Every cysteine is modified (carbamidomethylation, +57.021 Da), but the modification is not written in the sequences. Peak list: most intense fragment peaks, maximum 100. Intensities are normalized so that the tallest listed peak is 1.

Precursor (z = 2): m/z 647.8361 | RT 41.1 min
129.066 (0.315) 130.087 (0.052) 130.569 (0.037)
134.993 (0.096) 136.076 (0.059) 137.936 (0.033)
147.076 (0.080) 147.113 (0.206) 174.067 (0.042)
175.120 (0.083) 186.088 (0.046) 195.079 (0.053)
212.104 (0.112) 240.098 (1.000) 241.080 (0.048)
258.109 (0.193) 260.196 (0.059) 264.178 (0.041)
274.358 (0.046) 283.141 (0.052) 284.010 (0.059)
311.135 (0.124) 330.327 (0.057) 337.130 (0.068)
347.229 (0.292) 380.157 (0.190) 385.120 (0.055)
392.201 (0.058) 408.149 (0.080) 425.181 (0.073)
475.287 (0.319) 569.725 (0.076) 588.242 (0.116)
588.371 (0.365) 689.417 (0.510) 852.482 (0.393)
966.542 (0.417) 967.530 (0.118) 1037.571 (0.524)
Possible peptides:
* EQANYTIQSLK (very strong)
Modifications: none
Chemical formula: C56H91N15O20
Calculated mass: 1293.6565 Da
Error: +0.9 ppm
From protein: Charged multivesicular body protein 5 (CHMP5, Q9NZZ3)
Residues: 90-100
Species: Homo sapiens
Observed mass: 1293.658 Da
Assignments: 240.098 = b2-H2O+, 1037.571 = y9+, 689.417 = y6+, 852.482 = y7+, 588.371 = y5+, 475.287 = y4+, 347.229 = y3+, 147.113 = y1+, 258.109 = b2+, 311.135 = b3-H2O+, 588.242 = b5-H2O+, 425.181 = b4-H2O+, 136.076 = imm(Y), 260.196 = y2+, 130.087 = y1-NH3+, 241.080 = b2-NH3+, 186.088 = AN internal

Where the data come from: The biological material was derived from Homo sapiens. Fragmentation = HCD.